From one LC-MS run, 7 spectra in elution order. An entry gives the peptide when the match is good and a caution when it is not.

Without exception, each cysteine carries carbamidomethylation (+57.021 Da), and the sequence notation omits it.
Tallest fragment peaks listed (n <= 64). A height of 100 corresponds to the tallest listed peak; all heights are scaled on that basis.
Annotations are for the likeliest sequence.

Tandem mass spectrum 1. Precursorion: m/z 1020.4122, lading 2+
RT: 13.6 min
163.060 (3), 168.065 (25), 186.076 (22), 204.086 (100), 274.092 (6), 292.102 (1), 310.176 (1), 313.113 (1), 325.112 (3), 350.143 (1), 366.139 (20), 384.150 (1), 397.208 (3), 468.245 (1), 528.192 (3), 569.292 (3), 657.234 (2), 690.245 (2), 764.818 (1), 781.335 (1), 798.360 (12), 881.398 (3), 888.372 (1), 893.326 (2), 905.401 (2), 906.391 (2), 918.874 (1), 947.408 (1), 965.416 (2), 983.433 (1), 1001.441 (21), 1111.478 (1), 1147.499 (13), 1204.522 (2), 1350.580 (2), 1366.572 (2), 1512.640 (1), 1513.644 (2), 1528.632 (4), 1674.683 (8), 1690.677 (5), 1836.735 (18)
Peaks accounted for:
| m/z | ion |
|---|---|
| 168.07 | HexNAc-2H2O oxonium |
| 186.08 | HexNAc-H2O oxonium |
| 204.09 | HexNAc oxonium |
| 310.18 | y2 |
| 313.11 | b3-H2O |
| 366.14 | HexHexNAc oxonium |
| 384.15 | b4-H2O |
| 397.21 | y3 |
| 468.25 | y4 |
| 528.19 | Hex2HexNAc oxonium |
| 569.29 | y5 |
| 764.82 | Y4²⁺ |
| 798.36 | Y0 |
| 1001.44 | Y1 |
| 1147.50 | Y1+Fuc |
| 1204.52 | Y2 |
| 1350.58 | Y2+Fuc |
| 1366.57 | Y3 |
| 1528.63 | Y4 |
| 1690.68 | Y5 |
Assignment: NDTASYK with an N-glycan of about 1241 Da, composition not settled - highly likely

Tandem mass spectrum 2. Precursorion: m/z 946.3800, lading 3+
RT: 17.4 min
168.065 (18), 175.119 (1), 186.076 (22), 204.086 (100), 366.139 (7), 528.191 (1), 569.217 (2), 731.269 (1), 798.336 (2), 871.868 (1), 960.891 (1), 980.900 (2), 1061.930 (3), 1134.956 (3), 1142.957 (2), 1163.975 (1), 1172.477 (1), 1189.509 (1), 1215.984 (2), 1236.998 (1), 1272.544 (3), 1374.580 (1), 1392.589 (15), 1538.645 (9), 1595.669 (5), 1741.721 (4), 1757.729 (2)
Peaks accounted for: no assignments
Assignment: no peptide assigned

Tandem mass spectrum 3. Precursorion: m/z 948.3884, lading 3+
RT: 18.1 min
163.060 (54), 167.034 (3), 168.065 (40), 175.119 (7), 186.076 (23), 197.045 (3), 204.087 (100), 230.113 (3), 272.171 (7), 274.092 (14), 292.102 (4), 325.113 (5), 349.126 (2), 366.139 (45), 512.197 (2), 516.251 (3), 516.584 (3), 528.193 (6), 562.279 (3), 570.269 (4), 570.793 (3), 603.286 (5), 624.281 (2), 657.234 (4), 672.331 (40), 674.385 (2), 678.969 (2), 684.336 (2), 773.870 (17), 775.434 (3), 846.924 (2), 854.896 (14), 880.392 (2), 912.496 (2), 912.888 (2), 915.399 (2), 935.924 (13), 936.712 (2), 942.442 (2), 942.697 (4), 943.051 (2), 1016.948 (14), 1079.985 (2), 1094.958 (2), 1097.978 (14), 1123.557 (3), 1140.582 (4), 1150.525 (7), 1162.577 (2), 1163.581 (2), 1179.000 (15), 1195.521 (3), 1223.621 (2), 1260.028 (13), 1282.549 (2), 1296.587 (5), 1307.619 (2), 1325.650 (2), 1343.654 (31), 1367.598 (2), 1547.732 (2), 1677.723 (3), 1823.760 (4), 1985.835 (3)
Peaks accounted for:
| m/z | ion |
|---|---|
| 168.07 | HexNAc-2H2O oxonium |
| 175.12 | y1 |
| 186.08 | HexNAc-H2O oxonium |
| 204.09 | HexNAc oxonium |
| 349.13 | b3-NH3 |
| 366.14 | HexHexNAc oxonium |
| 516.25 | Y2³⁺ |
| 516.58 | Y2³⁺ 13C |
| 528.19 | Hex2HexNAc oxonium |
| 570.27 | Y3³⁺ |
| 570.79 | Y0²⁺ |
| 624.28 | Y4³⁺ |
| 672.33 | Y1²⁺ |
| 674.39 | y6 |
| 773.87 | Y2²⁺ |
| 775.43 | y7 |
| 854.90 | Y3²⁺ |
| 912.50 | y8 |
| 935.92 | Y4²⁺ |
| 1016.95 | Y5²⁺ |
| 1140.58 | Y0 |
| 1343.65 | Y1 |
Assignment: NNHTASILDR plus an N-glycan near 1703 Da; its composition is open - highly likely

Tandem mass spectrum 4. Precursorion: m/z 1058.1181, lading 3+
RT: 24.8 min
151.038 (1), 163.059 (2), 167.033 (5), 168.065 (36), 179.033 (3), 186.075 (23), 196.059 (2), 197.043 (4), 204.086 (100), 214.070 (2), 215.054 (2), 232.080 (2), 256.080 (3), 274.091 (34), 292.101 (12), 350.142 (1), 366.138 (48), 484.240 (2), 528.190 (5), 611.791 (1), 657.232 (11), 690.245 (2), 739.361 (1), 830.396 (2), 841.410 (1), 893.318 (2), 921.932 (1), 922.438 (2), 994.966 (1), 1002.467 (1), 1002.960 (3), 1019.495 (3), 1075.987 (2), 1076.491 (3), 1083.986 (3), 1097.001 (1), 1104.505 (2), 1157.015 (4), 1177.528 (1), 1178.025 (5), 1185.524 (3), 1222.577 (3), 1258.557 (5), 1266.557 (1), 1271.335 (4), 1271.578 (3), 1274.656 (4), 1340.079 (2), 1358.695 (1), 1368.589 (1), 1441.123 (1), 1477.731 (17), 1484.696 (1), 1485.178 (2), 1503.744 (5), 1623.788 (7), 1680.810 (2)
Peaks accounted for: no assignments
Assignment: no peptide assigned

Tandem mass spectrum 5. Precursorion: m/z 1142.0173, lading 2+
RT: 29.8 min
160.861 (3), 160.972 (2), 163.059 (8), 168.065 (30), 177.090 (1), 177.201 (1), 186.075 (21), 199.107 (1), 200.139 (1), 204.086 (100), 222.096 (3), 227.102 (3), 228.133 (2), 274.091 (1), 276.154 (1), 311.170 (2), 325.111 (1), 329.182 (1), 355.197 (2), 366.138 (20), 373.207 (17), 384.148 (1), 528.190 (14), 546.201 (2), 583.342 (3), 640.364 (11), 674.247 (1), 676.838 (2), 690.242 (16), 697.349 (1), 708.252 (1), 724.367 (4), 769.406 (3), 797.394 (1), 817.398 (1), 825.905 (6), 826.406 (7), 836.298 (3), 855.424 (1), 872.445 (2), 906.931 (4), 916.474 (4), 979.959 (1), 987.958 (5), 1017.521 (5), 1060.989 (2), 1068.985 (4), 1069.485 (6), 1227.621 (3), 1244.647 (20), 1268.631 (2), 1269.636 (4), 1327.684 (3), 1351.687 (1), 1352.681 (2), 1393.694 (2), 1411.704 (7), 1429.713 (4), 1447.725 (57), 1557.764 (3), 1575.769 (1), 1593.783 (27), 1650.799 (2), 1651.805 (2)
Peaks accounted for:
| m/z | ion |
|---|---|
| 168.07 | HexNAc-2H2O oxonium |
| 186.08 | HexNAc-H2O oxonium |
| 199.11 | internal-PE-CO |
| 200.14 | a2 |
| 204.09 | HexNAc oxonium |
| 227.10 | internal-PE |
| 228.13 | b2 |
| 276.15 | y2 |
| 311.17 | b3-H2O |
| 329.18 | b3 |
| 355.20 | y3-H2O |
| 366.14 | HexHexNAc oxonium |
| 373.21 | y3 |
| 528.19 | Hex2HexNAc oxonium |
| 583.34 | y5 |
| 640.36 | y6 |
| 724.37 | Y1²⁺ |
| 769.41 | y7 |
| 797.39 | Y1+Fuc²⁺ |
| 825.91 | Y2²⁺ |
| 826.41 | Y2²⁺ 13C |
| 855.42 | b8-NH3 |
| 872.45 | b8 |
| 906.93 | Y3²⁺ |
| 916.47 | y8 |
| 987.96 | Y4²⁺ |
| 1017.52 | y9 |
| 1068.99 | Y5²⁺ |
| 1069.49 | Y5²⁺ 13C |
| 1244.65 | Y0 |
| 1447.73 | Y1 |
| 1593.78 | Y1+Fuc |
| 1650.80 | Y2 |
| 1651.81 | Y2 13C |
Assignment: N[Glycan:HexNAc2Hex3Fuc1]LTFEGPLPEK - highly likely

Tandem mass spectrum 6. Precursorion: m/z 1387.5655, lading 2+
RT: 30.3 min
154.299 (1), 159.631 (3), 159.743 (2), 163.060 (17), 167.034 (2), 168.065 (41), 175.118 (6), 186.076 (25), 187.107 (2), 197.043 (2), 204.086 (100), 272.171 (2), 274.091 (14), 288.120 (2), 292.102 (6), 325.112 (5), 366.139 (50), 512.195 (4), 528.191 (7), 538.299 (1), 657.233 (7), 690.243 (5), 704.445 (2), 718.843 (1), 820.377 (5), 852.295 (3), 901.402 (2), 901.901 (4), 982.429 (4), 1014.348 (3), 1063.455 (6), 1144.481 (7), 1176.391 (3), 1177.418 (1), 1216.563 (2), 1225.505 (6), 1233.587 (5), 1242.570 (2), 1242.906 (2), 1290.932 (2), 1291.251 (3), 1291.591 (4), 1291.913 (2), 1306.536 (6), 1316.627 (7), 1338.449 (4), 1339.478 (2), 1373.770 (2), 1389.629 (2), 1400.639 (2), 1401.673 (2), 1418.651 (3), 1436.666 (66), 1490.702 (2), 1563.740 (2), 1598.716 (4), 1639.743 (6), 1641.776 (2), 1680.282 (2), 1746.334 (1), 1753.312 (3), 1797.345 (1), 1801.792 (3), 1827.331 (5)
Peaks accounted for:
| m/z | ion |
|---|---|
| 168.07 | HexNAc-2H2O oxonium |
| 175.12 | y1 |
| 186.08 | HexNAc-H2O oxonium |
| 204.09 | HexNAc oxonium |
| 288.12 | b3 |
| 366.14 | HexHexNAc oxonium |
| 528.19 | Hex2HexNAc oxonium |
| 538.30 | y4 |
| 718.84 | Y1²⁺ |
| 820.38 | Y2²⁺ |
| 901.40 | Y3²⁺ |
| 901.90 | Y3²⁺ 13C |
| 982.43 | Y4²⁺ |
| 1063.46 | Y5²⁺ |
| 1233.59 | Y0 |
| 1436.67 | Y1 |
| 1639.74 | Y2 |
| 1801.79 | Y3 |
Assignment: SAEFFNYTVR with an N-glycan of about 1541 Da, composition not settled - highly likely

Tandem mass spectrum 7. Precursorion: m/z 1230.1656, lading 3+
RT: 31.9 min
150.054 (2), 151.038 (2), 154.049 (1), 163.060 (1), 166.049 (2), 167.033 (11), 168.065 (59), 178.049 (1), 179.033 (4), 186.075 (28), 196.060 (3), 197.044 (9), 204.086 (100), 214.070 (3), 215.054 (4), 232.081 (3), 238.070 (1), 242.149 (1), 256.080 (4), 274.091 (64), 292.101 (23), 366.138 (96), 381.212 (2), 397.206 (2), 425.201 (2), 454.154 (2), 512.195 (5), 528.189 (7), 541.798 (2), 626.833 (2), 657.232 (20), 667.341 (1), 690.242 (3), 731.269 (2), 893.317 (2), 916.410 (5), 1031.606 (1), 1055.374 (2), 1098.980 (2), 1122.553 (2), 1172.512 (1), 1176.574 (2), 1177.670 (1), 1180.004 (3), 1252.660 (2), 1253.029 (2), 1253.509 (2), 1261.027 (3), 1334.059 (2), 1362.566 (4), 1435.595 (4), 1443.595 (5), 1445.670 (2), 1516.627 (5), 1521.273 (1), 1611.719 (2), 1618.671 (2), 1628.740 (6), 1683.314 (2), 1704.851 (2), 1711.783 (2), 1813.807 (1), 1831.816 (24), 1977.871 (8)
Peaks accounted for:
| m/z | ion |
|---|---|
| 168.07 | HexNAc-2H2O oxonium |
| 186.08 | HexNAc-H2O oxonium |
| 204.09 | HexNAc oxonium |
| 274.09 | NeuAc-H2O oxonium |
| 292.10 | NeuAc oxonium |
| 366.14 | HexHexNAc oxonium |
| 381.21 | y3 |
| 512.20 | HexHexNAcFuc oxonium |
| 528.19 | Hex2HexNAc oxonium |
| 657.23 | HexHexNAcNeuAc oxonium |
| 667.34 | y6 |
| 916.41 | Y1²⁺ |
| 1098.98 | Y3²⁺ |
| 1172.51 | y10 |
| 1180.00 | Y4²⁺ |
| 1261.03 | Y5²⁺ |
| 1628.74 | Y0 |
| 1831.82 | Y1 |
| 1977.87 | Y1+Fuc |
Assignment: VDLEDFEN[Glycan:HexNAc4Hex5Fuc1NeuAc1]NTAYAK - highly likely

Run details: Tissue samples come in paired C and N pieces from nine donors (G2–G10), possibly cancer and adjacent normal tissue. Plasma and RB samples were processed in triplicate with additional pretreatment variants (SMSC, RPR). Protease: trypsin. Fragmentation was carried out by HCD.